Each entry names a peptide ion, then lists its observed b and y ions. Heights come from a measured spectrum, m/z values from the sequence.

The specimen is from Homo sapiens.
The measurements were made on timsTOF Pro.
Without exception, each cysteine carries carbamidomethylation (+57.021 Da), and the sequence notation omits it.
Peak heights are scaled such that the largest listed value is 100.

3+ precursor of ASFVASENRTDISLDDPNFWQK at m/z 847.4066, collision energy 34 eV
275.171 54 y2
306.145 65 b3
405.213 49 b4
410.211 47 y6²⁺
461.251 38 y3
476.250 43 b5
525.238 42 y8²⁺
532.262 73 b10²⁺
563.282 24 b6
589.775 60 b11²⁺
608.319 26 y4
625.296 29 y10²⁺
646.318 13 b12²⁺
681.838 40 y11²⁺
689.833 46 b13²⁺
692.325 48 b7
722.362 35 y5
746.376 67 b14²⁺
789.875 43 y13²⁺
803.889 57 b15²⁺
806.368 43 b8
819.415 100 y6
861.402 46 b16²⁺
867.926 38 y14²⁺
909.929 38 b17²⁺
924.947 10 y15²⁺
934.442 34 y7
962.469 25 b9
966.950 76 b18²⁺
989.469 42 y16²⁺
1032.985 51 y17²⁺
1040.484 40 b19²⁺
1049.469 23 y8
1063.517 46 b10
1068.503 35 y18²⁺
1118.037 23 y19²⁺
1162.553 24 y9
1178.544 30 b11
1191.572 27 y20²⁺
1235.088 38 y21²⁺
1249.585 13 y10
1291.628 28 b12
1378.660 23 b13
1606.771 15 b15

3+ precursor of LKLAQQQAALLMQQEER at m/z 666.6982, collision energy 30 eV
304.162 74 y2
426.307 47 b4
433.204 57 y3
441.264 76 b8²⁺
523.769 100 y8²⁺
554.366 53 b5
561.263 89 y4
689.321 18 y5
820.362 66 y6
933.446 44 y7
1117.567 41 y9

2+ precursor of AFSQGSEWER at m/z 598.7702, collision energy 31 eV
490.241 82 y3
619.283 49 y4
706.315 100 y5
707.299 49 b7
763.337 94 y6
891.396 51 y7
978.428 62 y8
1022.421 46 b9

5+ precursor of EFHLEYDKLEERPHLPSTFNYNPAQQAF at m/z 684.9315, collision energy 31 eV
237.123 65 y2
410.187 35 b6²⁺
414.177 69 b3
493.241 30 y4
527.261 45 b4
652.812 47 b10²⁺
656.304 33 b5
661.330 48 y6
775.373 59 y7
795.383 40 b12²⁺
912.439 65 b14²⁺
916.442 45 y16²⁺
934.394 43 b7
968.981 100 b15²⁺
1062.489 26 b8